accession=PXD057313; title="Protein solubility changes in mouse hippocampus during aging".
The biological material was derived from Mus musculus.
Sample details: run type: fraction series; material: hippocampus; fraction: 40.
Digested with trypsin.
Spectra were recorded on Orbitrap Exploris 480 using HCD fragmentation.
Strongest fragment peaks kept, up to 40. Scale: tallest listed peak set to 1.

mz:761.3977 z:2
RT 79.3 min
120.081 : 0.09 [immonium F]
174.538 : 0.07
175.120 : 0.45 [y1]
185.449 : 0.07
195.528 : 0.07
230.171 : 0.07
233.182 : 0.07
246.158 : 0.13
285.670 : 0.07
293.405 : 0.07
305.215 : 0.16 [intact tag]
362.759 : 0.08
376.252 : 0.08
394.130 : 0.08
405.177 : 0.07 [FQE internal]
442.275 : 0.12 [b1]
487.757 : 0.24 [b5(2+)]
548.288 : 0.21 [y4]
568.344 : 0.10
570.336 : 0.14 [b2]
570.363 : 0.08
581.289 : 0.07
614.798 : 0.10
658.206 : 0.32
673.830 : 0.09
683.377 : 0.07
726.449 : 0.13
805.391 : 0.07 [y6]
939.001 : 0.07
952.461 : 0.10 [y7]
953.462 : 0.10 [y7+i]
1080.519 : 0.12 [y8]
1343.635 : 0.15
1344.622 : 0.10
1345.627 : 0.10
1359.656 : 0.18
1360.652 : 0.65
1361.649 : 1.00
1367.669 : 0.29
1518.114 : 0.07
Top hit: [TMTpro]-HQFQELMER (confidence 98%)
Calculated monoisotopic mass: 1520.7730 Da | Mass error: +5.1 ppm | Intensity explained: 30% | Backbone bonds with an ion: 5 of 8 | Observed mass: 1520.781 Da